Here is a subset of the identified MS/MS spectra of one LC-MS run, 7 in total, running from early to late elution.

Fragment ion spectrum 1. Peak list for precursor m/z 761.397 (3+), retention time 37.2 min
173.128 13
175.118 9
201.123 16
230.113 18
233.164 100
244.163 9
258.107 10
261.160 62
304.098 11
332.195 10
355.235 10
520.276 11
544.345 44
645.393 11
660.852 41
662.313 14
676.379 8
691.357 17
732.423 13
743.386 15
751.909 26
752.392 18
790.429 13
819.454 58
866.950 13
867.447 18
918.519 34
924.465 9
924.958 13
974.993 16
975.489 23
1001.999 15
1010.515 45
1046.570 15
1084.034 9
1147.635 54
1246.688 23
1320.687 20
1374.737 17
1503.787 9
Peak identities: y5 544.345 | y6 645.393 | y7 732.423 | y8 819.454 | y9 918.519 | y10 1046.570 | y11 1147.635 | y12 1246.688 | y13 1374.737 | y14 1503.787 | y14²⁺ 752.392 | y16²⁺ 866.950 | y17²⁺ 924.465 | y18²⁺ 974.993 | y19²⁺ 1010.515 | y20²⁺ 1084.034 | b2 261.160 | b3 332.195 | y14-H2O²⁺ 743.386 | y19-NH3²⁺ 1001.999 | a2 233.164 | internal-VT-CO 173.128 | internal-VT 201.123 | internal-TQ 230.113 | internal-QE 258.107 | y16²⁺ iso1 867.447 | y17²⁺ iso1 924.958 | y18²⁺ iso1 975.489
Interpretation: IFATDTQEQVTQVSSTPTAKK with an M+2 precursor
ID confidence: 99%

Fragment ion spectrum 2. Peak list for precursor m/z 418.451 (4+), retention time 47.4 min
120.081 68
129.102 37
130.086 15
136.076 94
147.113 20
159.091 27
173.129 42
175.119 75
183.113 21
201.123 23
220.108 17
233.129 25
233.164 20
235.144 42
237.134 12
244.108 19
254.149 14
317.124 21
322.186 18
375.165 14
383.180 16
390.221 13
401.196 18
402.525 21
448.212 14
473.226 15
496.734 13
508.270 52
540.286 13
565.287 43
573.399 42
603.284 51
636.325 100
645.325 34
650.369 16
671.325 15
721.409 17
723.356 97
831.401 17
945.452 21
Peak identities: y1 175.119 | y2 322.186 | y3 508.270 | y4 645.325 | y5 831.401 | y6 945.452 | y6²⁺ 473.226 | y8²⁺ 603.284 | y8³⁺ 402.525 | y9³⁺ 448.212 | internal-VH 237.134 | internal-PYN 375.165 | imm(F) 120.081 | imm(Y) 136.076 | imm(W) 159.091
Interpretation: NNVHPYNWHWFR with an M+1 precursor
ID confidence: 98%

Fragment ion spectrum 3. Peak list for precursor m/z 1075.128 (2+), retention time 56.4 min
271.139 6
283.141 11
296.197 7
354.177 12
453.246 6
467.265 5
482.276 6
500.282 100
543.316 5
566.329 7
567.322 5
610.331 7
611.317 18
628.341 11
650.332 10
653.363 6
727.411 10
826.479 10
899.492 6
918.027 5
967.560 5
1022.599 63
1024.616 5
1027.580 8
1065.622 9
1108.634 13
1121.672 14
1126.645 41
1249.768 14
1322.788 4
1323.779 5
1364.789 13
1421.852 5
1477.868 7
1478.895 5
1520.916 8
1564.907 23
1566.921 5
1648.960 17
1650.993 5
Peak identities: y5 500.282 | y6 628.341 | y7 727.411 | y8 826.479 | y10 1022.599 | y11 1121.672 | y12 1249.768 | y13 1364.789 | y14 1477.868 | y15 1564.907 | y18²⁺ 918.027 | y19²⁺ 967.560 | b9 899.492 | b10 1027.580 | b11 1126.645 | b13 1322.788 | b14 1421.852 | b15 1520.916 | b16 1648.960 | y6-NH3 611.317 | b3-H2O 296.197 | b5-H2O 467.265 | b6-H2O 566.329 | b6-NH3 567.322 | b7-H2O 653.363 | b11-H2O 1108.634 | p-H2O²⁺ 1065.622 | internal-VNG 271.139 | internal-QPG 283.141 | internal-PGQA 354.177
Interpretation: LTVNGVSLDKVPVVVQPGQAK with an M+1 precursor
ID confidence: 99%

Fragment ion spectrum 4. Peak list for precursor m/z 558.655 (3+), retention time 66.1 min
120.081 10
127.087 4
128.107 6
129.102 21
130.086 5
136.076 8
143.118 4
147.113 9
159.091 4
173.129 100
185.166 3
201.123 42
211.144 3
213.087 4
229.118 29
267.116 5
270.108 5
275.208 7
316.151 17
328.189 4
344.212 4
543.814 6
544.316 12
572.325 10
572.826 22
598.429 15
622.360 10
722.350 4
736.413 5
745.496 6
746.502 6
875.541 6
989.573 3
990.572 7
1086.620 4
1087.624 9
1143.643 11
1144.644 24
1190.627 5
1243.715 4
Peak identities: y1 147.113 | y2 275.208 | y5 598.429 | y6 745.496 | y8 989.573 | y9 1086.620 | y9²⁺ 543.814 | y10 1143.643 | y10²⁺ 572.325 | b2 201.123 | b3 316.151 | y1-H2O 129.102 | y1-NH3 130.086 | a2 173.129 | internal-PL 211.144 | internal-PD 213.087 | internal-ID 229.118 | internal-GPD 270.108 | internal-DLV 328.189 | imm(F) 120.081 | y9²⁺ iso1 544.316 | y10²⁺ iso1 572.826 | y6 iso1 746.502 | y8 iso1 990.572 | y9 iso1 1087.624 | y10 iso1 1144.644
Interpretation: SIDLVGPDEFPLLKK with an M+3 precursor
ID confidence: 99%

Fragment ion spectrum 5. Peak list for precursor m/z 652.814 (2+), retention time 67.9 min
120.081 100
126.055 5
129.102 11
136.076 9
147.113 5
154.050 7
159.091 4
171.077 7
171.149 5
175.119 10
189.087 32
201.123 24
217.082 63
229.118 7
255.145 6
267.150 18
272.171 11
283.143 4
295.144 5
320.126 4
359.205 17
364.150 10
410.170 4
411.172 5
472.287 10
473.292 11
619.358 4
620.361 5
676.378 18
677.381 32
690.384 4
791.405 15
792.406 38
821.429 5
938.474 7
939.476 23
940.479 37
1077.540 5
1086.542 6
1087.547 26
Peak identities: y1 175.119 | y2 272.171 | y3 359.205 | y4 472.287 | y5 619.358 | y6 676.378 | y7 791.405 | y8 938.474 | b2 217.082 | b3 364.150 | y2-NH3 255.145 | a2 189.087 | internal-IS 201.123 | internal-FF-CO 267.150 | internal-FF 295.144 | internal-FDG 320.126 | internal-FFD 410.170 | imm(F) 120.081 | y5 iso1 620.361 | y6 iso1 677.381 | y7 iso1 792.406 | y8 iso1 939.476 | y8 iso2 940.479
Interpretation: SEFFDGFISPR with an M+3 precursor
ID confidence: 99%

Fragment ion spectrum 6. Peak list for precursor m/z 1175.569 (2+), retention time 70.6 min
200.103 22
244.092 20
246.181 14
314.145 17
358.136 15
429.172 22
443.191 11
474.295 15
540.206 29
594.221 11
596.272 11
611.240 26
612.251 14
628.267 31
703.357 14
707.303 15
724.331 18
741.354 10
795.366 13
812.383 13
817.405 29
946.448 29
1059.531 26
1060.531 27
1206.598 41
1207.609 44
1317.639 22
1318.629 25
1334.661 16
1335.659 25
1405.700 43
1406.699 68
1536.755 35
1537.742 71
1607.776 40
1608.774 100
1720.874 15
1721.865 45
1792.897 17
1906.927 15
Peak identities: y2 246.181 | y4 474.295 | y6 703.357 | y7 817.405 | y8 946.448 | y9 1059.531 | y10 1206.598 | y11 1334.661 | y12 1405.700 | y13 1536.755 | y14 1607.776 | y15 1720.874 | b2 200.103 | b3 314.145 | b4 443.191 | b6 628.267 | b7 741.354 | b8 812.383 | y11-NH3 1317.639 | b5-NH3 540.206 | b6-NH3 611.240 | b7-NH3 724.331 | b8-NH3 795.366 | internal-NE 244.092 | internal-NEN 358.136 | internal-NENA 429.172 | y9 iso1 1060.531 | y10 iso1 1207.609 | y11 iso1 1335.659 | y12 iso1 1406.699 | y14 iso1 1608.774 | y15 iso1 1721.865
Interpretation: AQNENALAMAQFLENNDDIVK with an M+2 precursor
ID confidence: 99%

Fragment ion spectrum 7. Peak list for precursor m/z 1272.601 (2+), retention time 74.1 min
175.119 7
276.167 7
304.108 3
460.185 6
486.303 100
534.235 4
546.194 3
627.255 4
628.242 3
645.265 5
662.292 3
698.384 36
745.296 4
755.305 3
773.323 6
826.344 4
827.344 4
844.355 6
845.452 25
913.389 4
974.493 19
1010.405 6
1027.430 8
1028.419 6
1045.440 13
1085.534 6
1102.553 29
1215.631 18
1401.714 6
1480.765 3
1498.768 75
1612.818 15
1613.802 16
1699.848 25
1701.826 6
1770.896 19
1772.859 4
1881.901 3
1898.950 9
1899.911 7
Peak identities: y1 175.119 | y2 276.167 | y4 486.303 | y6 698.384 | y7 845.452 | y8 974.493 | y9 1102.553 | y10 1215.631 | y11 1401.714 | y12 1498.768 | y13 1612.818 | y14 1699.848 | y15 1770.896 | y16 1898.950 | b5 460.185 | b7 645.265 | b8 773.323 | b9 844.355 | b11 1045.440 | y9-NH3 1085.534 | y12-H2O 1480.765 | y16-NH3 1881.901 | b7-H2O 627.255 | b7-NH3 628.242 | b8-H2O 755.305 | b9-H2O 826.344 | b9-NH3 827.344 | b10-H2O 913.389 | b11-H2O 1027.430 | b11-NH3 1028.419
Interpretation: VGMGDGQQASNPWLQEFPDPITR with an M+1 precursor
ID confidence: 99%

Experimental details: Material from Maribacter sp. MAR_2009_72 was analysed. The study asks how particle-associated Maribacter strains degrade laminarin without a canonical polysaccharide utilization locus. Maribacter sp. MAR_2009_72 was grown on limiting casamino acids alone or with added laminarin, glucose or galactose, in triplicate cultures, and whole-cell proteomes were compared. Sample details: strain: MAR_2009_72 (DSM 29384); material: cells; medium: HaHa_100V with 0.3 g/L casamino acids; treatment: galactose; dose: 2 g/L; time: harvest at OD600 0.25. Protein cleavage by trypsin. These are HCD spectra acquired on Q Exactive HF.